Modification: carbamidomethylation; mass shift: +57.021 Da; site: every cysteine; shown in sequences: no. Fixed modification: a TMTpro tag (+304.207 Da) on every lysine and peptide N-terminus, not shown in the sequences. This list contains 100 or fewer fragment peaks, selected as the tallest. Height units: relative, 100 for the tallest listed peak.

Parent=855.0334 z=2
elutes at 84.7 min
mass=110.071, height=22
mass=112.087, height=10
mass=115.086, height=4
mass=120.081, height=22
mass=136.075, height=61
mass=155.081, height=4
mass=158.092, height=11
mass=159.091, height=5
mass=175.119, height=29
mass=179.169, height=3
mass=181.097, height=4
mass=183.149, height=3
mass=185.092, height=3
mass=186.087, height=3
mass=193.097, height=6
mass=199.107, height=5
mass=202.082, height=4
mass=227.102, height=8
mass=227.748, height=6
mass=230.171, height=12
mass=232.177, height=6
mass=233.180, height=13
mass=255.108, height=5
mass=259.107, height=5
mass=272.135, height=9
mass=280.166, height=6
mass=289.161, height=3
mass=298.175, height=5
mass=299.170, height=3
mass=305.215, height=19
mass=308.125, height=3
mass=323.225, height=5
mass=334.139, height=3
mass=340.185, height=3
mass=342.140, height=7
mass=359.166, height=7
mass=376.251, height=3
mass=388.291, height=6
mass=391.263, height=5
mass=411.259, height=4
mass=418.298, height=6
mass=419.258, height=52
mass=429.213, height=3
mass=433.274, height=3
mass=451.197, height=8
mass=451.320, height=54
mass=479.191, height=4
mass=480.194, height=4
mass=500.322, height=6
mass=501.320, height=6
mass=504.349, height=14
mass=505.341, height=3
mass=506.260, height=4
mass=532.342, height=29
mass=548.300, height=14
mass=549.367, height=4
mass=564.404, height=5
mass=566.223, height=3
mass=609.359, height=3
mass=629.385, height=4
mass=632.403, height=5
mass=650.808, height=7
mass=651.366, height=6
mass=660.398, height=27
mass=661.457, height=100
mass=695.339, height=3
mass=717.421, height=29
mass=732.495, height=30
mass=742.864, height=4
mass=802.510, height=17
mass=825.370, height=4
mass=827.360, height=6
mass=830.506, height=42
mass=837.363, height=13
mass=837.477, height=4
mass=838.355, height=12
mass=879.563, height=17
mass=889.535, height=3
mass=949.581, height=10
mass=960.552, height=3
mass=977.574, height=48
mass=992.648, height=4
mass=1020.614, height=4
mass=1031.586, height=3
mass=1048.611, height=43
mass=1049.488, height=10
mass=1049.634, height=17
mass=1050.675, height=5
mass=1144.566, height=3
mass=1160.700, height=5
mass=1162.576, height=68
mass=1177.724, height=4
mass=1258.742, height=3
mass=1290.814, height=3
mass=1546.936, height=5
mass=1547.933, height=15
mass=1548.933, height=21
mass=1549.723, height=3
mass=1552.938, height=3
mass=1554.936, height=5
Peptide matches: {"NIQGLFAPLK": "very strong"}
Mods: only the fixed ones | Elemental formula: C68[13C]14H135N15[15N]4O19 | Error: -0.6 ppm | Source protein: Proteasome maturation protein (POMP, Q9Y244) | Protein positions: 69-78 | Observed mass: 1708.052 Da | Stretches of unproven order: none
Annotated peaks: 451.320: y(1) +K; 564.404: y(2) +L; 661.457: y(3) +P; 732.495: y(4) +A; 879.563: y(5) +F; 992.648: y(6) +L; 1177.724: y(8) +QG; 1290.814: y(9) +I; 419.258: b(1) +N; 532.342: b(2) +I; 660.398: b(3) +Q; 717.421: b(4) +G; 830.506: b(5) +L; 977.574: b(6) +F; 1048.611: b(7) +A; 1258.742: b(9) +PL; 1160.700: y(8)-NH3; 960.552: b(6)-NH3; 1031.586: b(7)-NH3; 391.263: a(1); 504.349: a(2); 632.403: a(3); 802.510: a(5); 949.581: a(6); 1020.614: a(7); 158.092: QG-CO internal; 186.087: QG internal; 299.170: IQG internal; 120.081: imm(F); 305.215: cleaved tag

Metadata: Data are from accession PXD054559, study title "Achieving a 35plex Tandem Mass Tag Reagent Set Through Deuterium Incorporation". Origin (species): Homo sapiens. Sample conditions: material: cells. Cleaved with trypsin. MS2 fragmentation method: HCD.